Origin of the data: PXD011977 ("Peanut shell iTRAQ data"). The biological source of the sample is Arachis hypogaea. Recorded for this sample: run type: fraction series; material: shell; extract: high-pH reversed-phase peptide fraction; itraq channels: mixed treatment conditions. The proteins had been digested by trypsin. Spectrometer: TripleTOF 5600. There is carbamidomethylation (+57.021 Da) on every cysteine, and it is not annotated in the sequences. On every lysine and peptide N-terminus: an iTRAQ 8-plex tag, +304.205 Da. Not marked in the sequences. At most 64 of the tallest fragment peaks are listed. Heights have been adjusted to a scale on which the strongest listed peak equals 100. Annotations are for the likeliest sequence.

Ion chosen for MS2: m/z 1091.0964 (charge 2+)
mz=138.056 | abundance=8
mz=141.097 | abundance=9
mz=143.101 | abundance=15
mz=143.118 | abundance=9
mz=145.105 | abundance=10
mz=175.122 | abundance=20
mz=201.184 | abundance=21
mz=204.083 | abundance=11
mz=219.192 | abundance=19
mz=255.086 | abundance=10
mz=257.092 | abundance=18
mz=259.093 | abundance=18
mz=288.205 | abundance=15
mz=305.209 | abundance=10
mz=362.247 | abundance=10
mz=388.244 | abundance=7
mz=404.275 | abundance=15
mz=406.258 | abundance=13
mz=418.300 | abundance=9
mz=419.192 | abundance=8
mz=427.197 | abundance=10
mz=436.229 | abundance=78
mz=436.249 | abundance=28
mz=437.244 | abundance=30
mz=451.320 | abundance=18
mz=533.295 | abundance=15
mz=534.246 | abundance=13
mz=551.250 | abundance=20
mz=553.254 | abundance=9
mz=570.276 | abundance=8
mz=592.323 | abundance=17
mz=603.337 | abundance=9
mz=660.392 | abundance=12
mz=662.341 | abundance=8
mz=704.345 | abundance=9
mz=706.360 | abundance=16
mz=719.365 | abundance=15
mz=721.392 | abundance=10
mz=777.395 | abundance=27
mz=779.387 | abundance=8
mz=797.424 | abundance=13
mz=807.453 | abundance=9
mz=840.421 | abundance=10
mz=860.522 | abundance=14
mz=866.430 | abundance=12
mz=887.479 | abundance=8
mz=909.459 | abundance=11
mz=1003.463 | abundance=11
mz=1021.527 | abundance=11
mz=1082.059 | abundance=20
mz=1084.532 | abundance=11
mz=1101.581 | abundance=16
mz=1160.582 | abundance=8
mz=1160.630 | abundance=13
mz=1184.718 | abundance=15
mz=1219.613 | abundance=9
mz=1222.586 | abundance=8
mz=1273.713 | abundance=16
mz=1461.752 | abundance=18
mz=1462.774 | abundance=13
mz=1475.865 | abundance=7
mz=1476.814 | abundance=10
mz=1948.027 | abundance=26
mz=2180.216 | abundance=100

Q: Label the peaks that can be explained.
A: y1 +R = 175.122; y2 +I = 288.205; y5 +SSA = 533.295; y6 +E = 662.341; y7 +G = 719.365; y11 = 1160.630; y12 +I = 1273.713; b1 +T = 406.258; b3 +GE = 592.323; b4 +N = 706.360; b5 +A = 777.395; b7 +MI = 1021.527; b11 = 1462.774; b9-NH3 = 1219.613; prec-H2O++ = 1082.059; intact tag = 305.209

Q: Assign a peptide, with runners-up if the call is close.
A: TGENAMINTLIGESSAIR
ID confidence: firm

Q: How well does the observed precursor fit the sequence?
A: Since the calculated m/z is 1091.0780, the error works out to +16.9 ppm.